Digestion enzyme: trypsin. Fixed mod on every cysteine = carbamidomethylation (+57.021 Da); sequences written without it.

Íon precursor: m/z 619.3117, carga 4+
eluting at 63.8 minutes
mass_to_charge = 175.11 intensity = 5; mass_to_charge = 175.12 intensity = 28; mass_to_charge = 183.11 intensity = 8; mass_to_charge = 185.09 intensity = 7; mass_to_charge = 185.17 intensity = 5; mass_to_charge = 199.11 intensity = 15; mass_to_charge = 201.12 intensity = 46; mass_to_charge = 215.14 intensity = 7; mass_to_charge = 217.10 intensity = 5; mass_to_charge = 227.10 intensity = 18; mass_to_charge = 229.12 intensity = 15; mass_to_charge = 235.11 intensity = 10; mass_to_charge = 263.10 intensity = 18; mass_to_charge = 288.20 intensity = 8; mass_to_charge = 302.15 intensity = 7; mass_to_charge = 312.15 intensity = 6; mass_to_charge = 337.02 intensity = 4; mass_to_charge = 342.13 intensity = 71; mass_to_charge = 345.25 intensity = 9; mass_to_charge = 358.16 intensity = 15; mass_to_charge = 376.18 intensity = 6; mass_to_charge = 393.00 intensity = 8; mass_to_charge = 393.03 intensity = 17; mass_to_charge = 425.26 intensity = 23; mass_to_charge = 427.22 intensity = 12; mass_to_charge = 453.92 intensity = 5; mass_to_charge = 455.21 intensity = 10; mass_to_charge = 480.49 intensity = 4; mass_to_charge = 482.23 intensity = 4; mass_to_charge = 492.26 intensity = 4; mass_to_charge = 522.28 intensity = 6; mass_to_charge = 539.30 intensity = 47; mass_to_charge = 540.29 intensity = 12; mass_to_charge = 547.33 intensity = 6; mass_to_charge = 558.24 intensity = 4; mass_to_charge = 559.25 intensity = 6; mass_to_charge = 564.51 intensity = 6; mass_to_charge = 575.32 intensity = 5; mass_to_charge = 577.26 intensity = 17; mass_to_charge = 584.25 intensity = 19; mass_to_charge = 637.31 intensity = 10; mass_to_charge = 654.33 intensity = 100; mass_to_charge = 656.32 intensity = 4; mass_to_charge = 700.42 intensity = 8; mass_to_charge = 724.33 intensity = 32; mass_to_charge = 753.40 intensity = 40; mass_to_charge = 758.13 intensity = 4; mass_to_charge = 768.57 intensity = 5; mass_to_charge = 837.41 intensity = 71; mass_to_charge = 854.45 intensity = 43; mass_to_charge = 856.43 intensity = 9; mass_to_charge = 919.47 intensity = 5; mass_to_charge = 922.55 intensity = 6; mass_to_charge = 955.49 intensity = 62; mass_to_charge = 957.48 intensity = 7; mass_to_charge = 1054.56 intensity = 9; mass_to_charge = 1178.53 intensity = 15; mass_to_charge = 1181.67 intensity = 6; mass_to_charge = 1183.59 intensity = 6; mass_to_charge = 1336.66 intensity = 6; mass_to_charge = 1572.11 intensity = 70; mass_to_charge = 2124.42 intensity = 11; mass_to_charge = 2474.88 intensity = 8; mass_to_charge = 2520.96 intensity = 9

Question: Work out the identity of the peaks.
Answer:
y1: 175.12
y2: 288.20
y3: 425.26
y4: 539.30
y5: 654.33
y6: 753.40
y7: 854.45
y8: 955.49
y9: 1054.56
b2: 263.10
b5: 577.26
b6: 724.33
b7: 837.41
b10: 1178.53
y4-NH3: 522.28
y5-NH3: 637.31
b5-H2O: 559.25
a2: 235.11
int VT-H2O: 183.11
int PE-CO: 199.11
int VT: 201.12
int PE: 227.10
int DI: 229.12
int PED: 342.13
int EDI: 358.16
int DFL: 376.18
int LPED: 455.21
int PEDIE: 584.25

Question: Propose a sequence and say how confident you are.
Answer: FDAKDFLPEDIEVTTVDNHLR 99%